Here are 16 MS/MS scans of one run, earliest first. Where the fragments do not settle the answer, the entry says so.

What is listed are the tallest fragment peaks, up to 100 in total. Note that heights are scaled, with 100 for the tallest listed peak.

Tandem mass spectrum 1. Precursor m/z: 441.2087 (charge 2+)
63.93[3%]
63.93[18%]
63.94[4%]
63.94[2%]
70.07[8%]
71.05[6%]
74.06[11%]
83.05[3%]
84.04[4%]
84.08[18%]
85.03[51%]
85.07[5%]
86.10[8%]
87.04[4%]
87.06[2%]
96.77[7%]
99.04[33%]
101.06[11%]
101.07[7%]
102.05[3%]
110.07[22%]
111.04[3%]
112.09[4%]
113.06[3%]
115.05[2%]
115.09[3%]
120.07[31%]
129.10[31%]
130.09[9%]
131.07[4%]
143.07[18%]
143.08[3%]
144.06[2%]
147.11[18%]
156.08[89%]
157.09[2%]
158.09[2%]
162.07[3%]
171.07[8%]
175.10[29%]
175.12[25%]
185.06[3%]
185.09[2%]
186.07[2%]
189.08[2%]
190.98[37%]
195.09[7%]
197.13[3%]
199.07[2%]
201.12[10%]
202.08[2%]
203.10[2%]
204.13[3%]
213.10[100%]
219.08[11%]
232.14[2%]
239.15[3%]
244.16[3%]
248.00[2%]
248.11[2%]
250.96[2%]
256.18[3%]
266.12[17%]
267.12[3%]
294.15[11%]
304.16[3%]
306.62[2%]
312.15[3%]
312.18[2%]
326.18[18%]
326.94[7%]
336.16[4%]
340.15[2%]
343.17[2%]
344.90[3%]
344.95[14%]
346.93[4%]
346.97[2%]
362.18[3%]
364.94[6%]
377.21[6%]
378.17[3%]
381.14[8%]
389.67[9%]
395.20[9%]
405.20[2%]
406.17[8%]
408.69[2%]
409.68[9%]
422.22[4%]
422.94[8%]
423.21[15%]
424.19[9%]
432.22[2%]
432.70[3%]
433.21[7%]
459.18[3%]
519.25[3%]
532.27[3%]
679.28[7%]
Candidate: none found

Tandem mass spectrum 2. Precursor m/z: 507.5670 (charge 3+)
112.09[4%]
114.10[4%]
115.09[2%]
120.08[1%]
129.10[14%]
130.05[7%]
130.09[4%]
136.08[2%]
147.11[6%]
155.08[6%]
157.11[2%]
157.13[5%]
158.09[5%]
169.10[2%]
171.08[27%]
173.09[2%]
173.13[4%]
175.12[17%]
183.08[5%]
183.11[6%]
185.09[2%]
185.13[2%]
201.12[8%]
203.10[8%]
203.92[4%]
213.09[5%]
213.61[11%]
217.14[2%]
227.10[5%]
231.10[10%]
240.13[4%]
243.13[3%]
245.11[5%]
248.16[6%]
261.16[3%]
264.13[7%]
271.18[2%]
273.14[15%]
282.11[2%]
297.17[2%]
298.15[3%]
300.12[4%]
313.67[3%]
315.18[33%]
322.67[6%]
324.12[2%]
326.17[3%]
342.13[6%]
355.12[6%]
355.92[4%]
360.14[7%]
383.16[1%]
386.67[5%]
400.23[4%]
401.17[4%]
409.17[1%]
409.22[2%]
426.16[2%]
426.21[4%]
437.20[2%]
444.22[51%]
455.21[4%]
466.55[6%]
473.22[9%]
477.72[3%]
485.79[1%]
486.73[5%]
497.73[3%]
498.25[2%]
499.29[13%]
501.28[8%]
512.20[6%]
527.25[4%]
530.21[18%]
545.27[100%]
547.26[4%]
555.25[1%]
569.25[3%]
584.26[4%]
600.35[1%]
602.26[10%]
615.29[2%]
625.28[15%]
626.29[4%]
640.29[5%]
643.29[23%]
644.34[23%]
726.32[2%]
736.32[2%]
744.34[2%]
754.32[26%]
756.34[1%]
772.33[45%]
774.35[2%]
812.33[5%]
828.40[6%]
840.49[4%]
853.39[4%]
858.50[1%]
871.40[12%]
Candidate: no reliable match

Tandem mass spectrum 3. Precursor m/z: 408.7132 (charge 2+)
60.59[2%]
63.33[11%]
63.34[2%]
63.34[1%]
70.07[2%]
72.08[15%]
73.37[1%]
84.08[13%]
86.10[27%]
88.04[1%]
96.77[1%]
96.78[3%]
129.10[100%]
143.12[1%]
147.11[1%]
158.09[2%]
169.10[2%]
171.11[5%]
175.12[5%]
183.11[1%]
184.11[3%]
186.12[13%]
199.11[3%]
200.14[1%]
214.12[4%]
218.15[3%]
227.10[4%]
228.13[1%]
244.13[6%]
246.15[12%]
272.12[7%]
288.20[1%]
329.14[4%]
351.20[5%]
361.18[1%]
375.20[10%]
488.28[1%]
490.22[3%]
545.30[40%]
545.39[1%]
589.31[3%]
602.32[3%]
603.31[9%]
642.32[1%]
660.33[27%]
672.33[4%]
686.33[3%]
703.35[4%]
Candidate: VDNLEAR (moderate)
Fragment matches: Imm-L/I (86.10); Imm-V (72.08); y2 (246.15); y3 (375.20); y1 (175.12); b3 (329.14); y5 (602.32); y1-NH3 (158.09); Imm-D (88.04); y4 (488.28)

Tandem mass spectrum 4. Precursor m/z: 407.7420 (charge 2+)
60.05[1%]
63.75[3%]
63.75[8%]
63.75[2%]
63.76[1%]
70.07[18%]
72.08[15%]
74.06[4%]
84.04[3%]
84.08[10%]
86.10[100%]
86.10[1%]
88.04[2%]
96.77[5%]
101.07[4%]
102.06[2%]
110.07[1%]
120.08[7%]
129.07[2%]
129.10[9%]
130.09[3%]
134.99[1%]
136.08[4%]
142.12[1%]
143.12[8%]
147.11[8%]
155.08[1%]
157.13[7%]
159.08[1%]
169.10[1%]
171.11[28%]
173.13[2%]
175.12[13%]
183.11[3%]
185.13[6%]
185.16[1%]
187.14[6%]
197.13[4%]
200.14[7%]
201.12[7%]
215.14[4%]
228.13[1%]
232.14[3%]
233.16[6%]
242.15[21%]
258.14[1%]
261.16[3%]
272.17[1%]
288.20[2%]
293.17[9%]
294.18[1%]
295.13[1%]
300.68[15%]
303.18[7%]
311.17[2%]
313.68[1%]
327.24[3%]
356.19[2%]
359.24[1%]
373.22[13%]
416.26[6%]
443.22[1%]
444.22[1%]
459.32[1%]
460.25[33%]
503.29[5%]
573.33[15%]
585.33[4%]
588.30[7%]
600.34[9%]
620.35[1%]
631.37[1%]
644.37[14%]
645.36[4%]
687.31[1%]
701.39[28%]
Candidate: LGALSPTR (strong)
Mass error: -1.7 ppm
Fragment matches: Imm-L/I (86.10); y4 (460.25); b2 (171.11); y7 (701.39); b3 (242.15); Imm-P (70.07); y5 (573.33); y6 (644.37); y3 (373.22); y1 (175.12); a2 (143.12); internal AL-CO (157.13); internal LS (201.12); internal AL (185.13); internal GA-CO (101.07); Imm-T (74.06); internal LS-H2O (183.11); y3-NH3 (356.19); internal GA (129.07); internal LS-CO (173.13); y4-NH3 (443.22); y6-H2O++ (313.68); Imm-S (60.05)

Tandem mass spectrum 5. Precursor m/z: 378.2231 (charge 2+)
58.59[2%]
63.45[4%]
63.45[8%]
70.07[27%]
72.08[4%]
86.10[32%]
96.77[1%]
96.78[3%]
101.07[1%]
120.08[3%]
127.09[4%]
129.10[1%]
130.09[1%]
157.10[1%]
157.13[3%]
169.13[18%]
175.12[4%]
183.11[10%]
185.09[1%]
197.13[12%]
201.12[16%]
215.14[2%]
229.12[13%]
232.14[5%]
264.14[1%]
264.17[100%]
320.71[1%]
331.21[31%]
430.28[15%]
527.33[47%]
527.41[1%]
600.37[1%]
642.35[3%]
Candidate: LDPVVGR (strong)
Mass error: -2.8 ppm
Fragment matches: y5++ (264.17); y5 (527.33); Imm-L/I (86.10); y3 (331.21); Imm-P (70.07); internal PV-CO (169.13); a2 (201.12); y4 (430.28); b2 (229.12); internal PV (197.13); y2 (232.14); Imm-V (72.08); y1 (175.12); y6 (642.35); internal VG-CO (129.10); internal VG (157.10)

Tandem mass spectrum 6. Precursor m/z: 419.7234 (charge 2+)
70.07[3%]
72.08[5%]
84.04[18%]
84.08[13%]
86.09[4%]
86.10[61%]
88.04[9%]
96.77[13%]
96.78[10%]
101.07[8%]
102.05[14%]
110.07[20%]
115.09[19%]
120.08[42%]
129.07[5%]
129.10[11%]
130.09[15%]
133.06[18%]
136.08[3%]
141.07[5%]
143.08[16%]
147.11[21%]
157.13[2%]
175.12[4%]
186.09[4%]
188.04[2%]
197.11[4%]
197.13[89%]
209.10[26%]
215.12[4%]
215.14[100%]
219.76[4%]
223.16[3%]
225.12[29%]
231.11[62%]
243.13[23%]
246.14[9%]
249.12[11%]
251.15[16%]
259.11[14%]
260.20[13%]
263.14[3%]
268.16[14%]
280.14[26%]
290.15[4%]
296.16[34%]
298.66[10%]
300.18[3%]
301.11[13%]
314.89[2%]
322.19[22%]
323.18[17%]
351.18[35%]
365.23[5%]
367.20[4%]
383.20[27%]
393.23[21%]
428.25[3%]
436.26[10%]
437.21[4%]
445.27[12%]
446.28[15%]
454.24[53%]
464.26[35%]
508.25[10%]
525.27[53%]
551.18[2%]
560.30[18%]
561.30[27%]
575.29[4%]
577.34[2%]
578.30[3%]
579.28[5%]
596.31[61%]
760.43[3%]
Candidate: ELAAAHLN (strong)
Mass error: -2.6 ppm
Fragment matches: a2 (215.14); Imm-L/I (86.10); y6 (596.31); y5 (525.27); y4 (454.24); internal AAAH (351.18); b3-H2O (296.16); b2-H2O (225.12); y3 (383.20); internal AH (209.10); internal AAH (280.14); b2 (243.13); internal AHL (322.19); internal AAHL (393.23); Imm-H (110.07); internal AA-CO (115.09); y1 (133.06); Imm-E-H2O (84.04); internal HL (251.15); internal AA (143.08); a1 (102.05); y6++ (298.66); y5-NH3 (508.25); y2 (246.14); y6-NH3 (579.28); b4-H2O (367.20); y4-NH3 (437.21); b6-H2O (575.29); y6-NH3++ (290.15); y5++ (263.14); internal HL-CO (223.16)

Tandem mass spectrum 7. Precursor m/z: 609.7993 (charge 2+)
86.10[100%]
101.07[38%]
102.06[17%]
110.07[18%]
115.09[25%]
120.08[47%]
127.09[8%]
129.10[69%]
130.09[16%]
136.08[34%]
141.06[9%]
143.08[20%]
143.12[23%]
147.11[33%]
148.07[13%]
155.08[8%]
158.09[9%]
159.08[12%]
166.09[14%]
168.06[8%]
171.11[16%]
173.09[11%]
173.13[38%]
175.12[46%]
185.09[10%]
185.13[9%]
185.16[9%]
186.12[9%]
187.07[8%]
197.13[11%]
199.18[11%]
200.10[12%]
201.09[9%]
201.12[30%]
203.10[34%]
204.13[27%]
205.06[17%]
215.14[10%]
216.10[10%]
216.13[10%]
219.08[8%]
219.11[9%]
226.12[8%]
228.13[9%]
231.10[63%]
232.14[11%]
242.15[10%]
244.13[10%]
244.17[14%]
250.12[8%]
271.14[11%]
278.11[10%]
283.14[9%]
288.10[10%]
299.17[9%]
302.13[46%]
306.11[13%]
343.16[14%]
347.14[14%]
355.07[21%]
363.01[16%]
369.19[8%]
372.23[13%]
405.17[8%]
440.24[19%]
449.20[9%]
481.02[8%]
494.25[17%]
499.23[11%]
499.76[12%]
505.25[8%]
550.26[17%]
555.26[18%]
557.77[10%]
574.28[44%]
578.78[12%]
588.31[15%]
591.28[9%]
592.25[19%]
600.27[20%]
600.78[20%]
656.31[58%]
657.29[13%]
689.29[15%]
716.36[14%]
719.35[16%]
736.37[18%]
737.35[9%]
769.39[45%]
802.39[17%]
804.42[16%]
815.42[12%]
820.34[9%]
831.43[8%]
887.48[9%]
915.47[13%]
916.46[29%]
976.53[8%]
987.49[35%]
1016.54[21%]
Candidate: unassigned

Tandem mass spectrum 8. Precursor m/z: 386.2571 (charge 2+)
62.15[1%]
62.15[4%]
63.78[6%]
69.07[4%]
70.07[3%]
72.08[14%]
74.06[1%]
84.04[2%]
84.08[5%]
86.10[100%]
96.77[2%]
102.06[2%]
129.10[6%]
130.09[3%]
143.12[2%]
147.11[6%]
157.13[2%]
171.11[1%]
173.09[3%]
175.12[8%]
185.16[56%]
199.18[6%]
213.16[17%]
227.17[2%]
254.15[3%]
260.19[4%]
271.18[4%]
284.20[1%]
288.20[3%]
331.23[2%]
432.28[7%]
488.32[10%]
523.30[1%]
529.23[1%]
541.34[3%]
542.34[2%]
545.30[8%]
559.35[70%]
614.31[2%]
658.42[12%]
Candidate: IVATVLR (moderate)
Fragment matches: Imm-L/I (86.10); y5 (559.35); a2 (185.16); b2 (213.16); Imm-V (72.08); y6 (658.42); y4 (488.32); y1 (175.12); y2-NH3 (271.18); y5-H2O (541.34); y2 (288.20); internal AT (173.09); internal VA-CO (143.12); Imm-T (74.06); internal VA (171.11); b3 (284.20)

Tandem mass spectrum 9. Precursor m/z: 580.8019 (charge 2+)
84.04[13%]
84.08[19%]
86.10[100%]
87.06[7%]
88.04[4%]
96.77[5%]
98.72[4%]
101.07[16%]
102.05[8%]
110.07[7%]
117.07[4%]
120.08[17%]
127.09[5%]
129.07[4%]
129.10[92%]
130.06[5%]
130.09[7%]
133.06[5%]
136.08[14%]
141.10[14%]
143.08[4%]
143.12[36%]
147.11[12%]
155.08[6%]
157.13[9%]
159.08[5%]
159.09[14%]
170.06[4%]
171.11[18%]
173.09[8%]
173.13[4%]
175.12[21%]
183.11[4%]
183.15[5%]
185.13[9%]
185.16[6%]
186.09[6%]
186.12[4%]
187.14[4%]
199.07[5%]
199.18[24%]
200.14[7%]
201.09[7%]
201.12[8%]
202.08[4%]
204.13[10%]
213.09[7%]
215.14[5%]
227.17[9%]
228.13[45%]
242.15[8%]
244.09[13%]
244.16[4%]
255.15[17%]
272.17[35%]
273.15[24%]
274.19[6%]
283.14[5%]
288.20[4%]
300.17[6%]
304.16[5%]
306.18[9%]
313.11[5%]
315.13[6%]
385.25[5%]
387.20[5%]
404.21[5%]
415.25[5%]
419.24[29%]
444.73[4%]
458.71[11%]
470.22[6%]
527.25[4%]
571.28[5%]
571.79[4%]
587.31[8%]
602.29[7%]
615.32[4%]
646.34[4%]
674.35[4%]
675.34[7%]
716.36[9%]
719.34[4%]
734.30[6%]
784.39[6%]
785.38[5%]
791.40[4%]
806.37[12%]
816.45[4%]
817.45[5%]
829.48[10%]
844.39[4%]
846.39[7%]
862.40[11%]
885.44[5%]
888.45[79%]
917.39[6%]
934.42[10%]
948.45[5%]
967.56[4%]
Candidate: LLQC[Carbamidomethyl]ELAEGK (strong)
Mass error: -1.3 ppm
Fragment matches: Imm-L/I (86.10); y1-H2O (129.10); a2 (199.18); Imm-K-NH3 (84.08); Imm-Q (101.07); Imm-E-H2O (84.04); y1 (147.11); y7 (806.37); y8-H2O++ (458.71); y2 (204.13); y8 (934.42); b2 (227.17); Imm-E (102.05); y1-NH3 (130.09); y4 (404.21); y6 (646.34); y2-H2O (186.12); prec-H2O++ (571.79)

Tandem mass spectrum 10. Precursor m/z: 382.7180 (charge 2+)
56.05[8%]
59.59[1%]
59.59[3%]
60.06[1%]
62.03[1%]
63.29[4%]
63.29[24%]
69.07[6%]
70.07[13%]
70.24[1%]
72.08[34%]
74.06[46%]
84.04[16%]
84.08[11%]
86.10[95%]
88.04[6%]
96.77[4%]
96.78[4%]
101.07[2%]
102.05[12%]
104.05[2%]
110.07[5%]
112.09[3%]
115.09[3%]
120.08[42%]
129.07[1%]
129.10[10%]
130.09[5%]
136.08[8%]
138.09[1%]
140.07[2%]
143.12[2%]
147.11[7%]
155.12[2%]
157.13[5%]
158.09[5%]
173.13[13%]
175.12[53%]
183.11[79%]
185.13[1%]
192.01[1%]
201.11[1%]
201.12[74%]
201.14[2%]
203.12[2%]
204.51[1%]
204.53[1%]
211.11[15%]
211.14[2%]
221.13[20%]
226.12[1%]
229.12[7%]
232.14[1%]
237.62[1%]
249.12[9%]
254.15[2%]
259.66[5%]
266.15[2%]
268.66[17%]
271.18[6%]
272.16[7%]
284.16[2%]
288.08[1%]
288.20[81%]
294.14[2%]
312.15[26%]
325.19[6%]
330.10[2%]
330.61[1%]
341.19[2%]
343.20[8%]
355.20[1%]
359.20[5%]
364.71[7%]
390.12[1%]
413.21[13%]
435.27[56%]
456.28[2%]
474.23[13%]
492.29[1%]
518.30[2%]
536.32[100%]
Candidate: not identified

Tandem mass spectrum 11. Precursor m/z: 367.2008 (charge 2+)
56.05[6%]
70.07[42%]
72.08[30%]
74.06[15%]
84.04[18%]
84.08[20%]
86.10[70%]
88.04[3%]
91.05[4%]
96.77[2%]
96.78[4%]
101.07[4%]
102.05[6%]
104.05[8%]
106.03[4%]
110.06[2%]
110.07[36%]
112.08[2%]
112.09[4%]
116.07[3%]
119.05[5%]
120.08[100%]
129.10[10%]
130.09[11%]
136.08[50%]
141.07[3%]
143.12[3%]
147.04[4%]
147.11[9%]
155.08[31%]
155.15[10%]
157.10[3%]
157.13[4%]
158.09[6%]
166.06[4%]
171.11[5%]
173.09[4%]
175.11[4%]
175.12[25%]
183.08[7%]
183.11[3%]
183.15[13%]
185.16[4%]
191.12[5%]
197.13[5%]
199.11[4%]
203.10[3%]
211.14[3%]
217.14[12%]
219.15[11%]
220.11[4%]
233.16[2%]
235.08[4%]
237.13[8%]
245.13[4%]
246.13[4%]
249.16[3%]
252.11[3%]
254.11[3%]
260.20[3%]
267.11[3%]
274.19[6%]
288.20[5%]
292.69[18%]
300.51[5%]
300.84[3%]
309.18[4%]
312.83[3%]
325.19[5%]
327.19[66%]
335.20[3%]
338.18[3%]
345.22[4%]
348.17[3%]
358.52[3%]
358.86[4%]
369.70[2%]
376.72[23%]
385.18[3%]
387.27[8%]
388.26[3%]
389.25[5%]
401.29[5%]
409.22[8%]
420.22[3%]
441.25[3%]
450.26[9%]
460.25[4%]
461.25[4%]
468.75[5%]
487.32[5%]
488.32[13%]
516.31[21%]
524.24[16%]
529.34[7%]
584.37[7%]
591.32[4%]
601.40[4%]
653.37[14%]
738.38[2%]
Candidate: not identified

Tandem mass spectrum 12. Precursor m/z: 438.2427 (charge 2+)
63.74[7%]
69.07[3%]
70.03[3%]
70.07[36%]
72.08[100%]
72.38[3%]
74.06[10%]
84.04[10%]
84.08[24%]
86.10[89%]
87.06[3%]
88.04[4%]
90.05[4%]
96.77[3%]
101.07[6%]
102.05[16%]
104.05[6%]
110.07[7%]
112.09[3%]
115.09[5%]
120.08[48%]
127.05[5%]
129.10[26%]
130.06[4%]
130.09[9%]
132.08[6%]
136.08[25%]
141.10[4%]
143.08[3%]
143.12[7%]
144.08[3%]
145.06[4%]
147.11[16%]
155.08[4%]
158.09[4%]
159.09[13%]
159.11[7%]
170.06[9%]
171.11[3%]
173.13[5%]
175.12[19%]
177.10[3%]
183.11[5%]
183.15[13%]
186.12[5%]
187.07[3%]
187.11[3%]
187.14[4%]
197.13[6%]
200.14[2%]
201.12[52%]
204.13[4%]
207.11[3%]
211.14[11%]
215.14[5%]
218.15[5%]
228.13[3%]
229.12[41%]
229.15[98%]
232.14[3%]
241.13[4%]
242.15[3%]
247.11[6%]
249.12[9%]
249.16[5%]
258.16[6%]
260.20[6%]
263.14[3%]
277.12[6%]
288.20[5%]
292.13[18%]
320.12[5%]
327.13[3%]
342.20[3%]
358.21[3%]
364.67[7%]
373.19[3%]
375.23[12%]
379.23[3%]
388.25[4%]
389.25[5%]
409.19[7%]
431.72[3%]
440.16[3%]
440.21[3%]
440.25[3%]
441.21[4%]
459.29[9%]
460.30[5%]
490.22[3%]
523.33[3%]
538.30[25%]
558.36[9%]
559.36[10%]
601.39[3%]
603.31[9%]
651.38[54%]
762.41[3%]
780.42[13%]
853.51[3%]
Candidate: not identified

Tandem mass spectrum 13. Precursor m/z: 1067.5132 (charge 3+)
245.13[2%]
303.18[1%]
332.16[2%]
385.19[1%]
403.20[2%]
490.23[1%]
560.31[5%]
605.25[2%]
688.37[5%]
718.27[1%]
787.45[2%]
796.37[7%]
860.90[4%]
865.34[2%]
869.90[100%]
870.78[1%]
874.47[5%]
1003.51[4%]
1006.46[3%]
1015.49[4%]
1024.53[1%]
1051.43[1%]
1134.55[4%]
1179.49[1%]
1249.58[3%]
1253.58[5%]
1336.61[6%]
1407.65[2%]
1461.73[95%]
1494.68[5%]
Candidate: no peptide assigned

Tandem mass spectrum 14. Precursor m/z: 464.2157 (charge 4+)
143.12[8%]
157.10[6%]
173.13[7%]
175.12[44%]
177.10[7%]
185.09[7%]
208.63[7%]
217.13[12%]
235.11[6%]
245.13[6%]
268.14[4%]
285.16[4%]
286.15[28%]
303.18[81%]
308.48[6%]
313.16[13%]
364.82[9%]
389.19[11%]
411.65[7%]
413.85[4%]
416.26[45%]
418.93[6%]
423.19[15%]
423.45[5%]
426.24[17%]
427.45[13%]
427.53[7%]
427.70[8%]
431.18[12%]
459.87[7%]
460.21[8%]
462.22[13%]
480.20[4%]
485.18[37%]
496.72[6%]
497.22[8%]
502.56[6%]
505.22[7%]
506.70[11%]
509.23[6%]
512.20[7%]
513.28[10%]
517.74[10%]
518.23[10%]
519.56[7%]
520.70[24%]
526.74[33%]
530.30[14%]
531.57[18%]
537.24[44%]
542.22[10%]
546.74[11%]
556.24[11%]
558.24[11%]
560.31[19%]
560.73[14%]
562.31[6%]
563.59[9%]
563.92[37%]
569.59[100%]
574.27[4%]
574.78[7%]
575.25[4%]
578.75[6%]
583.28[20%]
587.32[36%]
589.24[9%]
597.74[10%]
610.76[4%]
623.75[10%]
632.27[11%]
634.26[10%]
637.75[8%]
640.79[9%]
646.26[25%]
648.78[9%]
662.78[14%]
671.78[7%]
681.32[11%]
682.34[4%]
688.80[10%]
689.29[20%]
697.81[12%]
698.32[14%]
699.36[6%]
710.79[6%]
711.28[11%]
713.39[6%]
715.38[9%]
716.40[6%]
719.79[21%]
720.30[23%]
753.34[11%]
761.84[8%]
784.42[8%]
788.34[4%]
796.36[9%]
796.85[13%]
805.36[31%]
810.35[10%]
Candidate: unassigned

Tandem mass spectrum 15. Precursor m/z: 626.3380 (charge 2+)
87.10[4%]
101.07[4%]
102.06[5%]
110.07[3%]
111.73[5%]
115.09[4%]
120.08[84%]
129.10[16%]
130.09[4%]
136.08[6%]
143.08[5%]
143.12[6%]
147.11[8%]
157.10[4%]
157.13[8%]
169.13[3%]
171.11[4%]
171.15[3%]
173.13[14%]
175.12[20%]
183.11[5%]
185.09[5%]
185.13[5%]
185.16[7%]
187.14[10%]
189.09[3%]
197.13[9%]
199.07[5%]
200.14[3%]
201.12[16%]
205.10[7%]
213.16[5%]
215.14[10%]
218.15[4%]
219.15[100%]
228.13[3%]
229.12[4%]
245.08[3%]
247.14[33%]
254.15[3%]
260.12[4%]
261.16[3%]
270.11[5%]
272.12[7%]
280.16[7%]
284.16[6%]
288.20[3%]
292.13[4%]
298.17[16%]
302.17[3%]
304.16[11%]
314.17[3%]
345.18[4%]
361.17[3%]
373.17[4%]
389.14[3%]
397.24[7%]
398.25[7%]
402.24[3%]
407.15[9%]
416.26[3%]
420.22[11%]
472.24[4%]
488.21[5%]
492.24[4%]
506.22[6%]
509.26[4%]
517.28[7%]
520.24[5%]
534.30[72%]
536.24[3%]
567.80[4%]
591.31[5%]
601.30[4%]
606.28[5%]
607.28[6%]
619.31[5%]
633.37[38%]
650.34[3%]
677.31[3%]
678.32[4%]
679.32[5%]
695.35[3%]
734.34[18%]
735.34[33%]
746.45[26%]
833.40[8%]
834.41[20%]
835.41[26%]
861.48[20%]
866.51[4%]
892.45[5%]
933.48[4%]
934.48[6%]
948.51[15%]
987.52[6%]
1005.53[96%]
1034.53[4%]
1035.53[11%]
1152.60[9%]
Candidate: VFAFLELQER (weak)
Fragment matches: a2 (219.15); y8 (1005.53); Imm-F (120.08); b2 (247.14); y1 (175.12); b8 (948.51); y9 (1152.60); y8-H2O (987.52); Imm-E (102.06); y9-H2O++ (567.80); Imm-Q (101.07)

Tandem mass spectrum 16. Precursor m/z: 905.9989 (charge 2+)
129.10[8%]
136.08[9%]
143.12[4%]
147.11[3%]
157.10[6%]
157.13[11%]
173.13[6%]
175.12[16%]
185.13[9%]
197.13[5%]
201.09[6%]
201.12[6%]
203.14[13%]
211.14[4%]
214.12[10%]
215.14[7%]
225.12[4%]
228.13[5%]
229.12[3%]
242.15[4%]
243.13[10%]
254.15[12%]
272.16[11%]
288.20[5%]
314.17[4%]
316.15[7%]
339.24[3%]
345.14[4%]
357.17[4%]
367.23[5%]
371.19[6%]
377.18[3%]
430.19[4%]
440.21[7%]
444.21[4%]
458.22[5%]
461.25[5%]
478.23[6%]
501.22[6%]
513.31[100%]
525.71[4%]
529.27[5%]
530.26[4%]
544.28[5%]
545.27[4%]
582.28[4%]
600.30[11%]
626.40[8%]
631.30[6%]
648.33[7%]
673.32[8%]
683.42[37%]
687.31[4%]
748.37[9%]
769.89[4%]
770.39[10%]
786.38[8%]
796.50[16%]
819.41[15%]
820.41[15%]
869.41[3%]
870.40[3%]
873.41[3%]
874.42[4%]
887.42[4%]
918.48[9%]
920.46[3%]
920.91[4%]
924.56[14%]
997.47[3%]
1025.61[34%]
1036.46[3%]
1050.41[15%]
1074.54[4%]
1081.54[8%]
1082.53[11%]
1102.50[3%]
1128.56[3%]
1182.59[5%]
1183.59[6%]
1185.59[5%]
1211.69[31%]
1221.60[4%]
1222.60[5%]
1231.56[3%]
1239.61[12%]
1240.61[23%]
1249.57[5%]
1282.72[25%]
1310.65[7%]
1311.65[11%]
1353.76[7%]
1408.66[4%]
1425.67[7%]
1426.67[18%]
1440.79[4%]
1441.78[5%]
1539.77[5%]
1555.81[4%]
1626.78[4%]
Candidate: not identified

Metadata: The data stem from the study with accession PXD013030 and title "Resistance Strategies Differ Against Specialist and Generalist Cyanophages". The sample: organism: Synechococcus; treatment: cyanophage infection. Enzyme: trypsin. The spectra come from Q Exactive, and fragmentation was by HCD.